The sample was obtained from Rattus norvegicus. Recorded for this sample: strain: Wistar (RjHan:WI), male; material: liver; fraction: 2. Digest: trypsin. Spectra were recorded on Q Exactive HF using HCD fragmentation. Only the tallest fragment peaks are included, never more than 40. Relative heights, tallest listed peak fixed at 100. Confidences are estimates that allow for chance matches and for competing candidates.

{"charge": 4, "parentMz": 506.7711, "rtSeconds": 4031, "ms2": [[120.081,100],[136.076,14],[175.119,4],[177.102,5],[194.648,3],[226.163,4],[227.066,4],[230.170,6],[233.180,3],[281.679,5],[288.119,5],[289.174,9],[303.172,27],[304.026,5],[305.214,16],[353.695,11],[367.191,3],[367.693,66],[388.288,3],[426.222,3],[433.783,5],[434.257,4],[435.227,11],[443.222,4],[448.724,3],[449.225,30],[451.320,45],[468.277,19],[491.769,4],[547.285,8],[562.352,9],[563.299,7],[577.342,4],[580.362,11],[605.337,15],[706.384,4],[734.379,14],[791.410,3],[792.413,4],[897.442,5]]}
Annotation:
451.320,y1 +K(tmtpro)
226.163,y1++
580.362,y2 +E
468.277,b1 +(tmtpro)-Y
605.337,b2 +H
303.172,b2++
734.379,b3 +E
367.693,b3++
897.442,b4 +Y
449.225,b4++
562.352,y2-H2O
281.679,y2-H2O++
547.285,b6-H2O++
577.342,a2
706.384,a3
288.119,internal TEG
120.081,Imm-F
136.076,Imm-Y
305.214,intact tag
Proposed peptides:
1) (tmtpro)-YHEYITEGFEK(tmtpro) (99%)
PTMs: a TMTpro tag on the N-terminus and a TMTpro tag on K11 | Molecular formula: C82[13C]14H140N16[15N]4O27 | Mass error: +0.2 ppm | Share of listed intensity explained: 80% | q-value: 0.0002 | Residues the ladder does not order: I5-F9